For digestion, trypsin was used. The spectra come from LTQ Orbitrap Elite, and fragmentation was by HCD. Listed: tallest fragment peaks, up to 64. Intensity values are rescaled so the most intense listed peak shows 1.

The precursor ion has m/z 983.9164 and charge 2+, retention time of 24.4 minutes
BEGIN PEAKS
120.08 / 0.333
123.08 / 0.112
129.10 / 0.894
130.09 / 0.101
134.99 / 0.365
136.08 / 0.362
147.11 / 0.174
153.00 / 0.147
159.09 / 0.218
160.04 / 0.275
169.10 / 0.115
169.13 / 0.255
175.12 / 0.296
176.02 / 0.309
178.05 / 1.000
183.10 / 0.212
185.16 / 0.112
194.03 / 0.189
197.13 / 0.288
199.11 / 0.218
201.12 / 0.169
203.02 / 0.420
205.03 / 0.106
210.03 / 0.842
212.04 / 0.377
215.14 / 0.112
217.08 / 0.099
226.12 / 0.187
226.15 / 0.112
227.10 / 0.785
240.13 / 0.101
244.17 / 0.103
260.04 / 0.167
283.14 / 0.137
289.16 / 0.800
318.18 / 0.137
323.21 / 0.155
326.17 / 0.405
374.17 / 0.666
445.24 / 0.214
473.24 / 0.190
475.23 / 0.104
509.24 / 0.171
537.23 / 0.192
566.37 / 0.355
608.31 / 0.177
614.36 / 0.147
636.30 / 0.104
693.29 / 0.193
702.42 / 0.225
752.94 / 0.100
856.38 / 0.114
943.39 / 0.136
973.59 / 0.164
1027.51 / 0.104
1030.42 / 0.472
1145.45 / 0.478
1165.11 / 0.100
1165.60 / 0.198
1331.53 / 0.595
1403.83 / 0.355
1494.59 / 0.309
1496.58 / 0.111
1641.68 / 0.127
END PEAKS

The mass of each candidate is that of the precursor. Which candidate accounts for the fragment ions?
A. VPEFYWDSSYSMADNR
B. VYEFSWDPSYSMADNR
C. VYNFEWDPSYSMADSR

The peptide is VPEFYWDSSYSMADNR (A).

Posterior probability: 0.99
Annotation: 120.08 -> F immonium; 136.08 -> Y immonium; 159.09 -> W immonium; 169.13 -> a2; 175.12 -> y1; 197.13 -> b2; 289.16 -> y2; 326.17 -> b3; 374.17 -> int PEF; 445.24 -> a4; 473.24 -> b4; 475.23 -> y4; 537.23 -> int PEFY; 608.31 -> a5; 636.30 -> b5; 693.29 -> y6; 943.39 -> y8; 1030.42 -> y9; 1145.45 -> y10; 1331.53 -> y11; 1494.59 -> y12; 1641.68 -> y13